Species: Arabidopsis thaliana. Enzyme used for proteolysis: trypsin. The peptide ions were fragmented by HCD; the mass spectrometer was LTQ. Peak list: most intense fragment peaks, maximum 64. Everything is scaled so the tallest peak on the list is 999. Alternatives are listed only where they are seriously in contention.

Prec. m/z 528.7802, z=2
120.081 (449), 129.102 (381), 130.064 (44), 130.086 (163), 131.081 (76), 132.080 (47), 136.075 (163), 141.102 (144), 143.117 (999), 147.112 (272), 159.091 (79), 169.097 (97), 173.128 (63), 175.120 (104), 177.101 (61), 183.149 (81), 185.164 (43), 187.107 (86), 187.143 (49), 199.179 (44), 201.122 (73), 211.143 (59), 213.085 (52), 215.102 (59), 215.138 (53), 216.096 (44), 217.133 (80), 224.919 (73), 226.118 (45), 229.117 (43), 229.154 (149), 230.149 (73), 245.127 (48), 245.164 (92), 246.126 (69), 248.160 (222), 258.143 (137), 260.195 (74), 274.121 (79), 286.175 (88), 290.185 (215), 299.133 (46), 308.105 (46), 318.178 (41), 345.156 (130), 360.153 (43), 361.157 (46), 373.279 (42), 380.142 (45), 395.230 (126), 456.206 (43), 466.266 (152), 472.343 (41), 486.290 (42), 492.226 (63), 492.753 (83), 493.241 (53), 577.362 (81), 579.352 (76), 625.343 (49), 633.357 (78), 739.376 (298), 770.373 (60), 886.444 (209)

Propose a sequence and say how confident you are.
[Carbamidomethyl]-LFC[Carbamidomethyl]IAFTK (0.85)

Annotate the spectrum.
a1 143.117; imm F 120.081; y1-H2O 129.102; y6 739.376; y1 147.112; y2 248.160; a2 290.185; y7 886.444; y1-NH3 130.086; y4 466.266; int(C[Carbamidomethyl]IA) 345.156; y3 395.230; int(C[Carbamidomethyl]I) 274.121; y5 579.352; y2-H2O 230.149; int(C[Carbamidomethyl]I-CO) 246.126; int(FC[Carbamidomethyl]IA) 492.226; int(FC[Carbamidomethyl]) 308.105; b2 318.178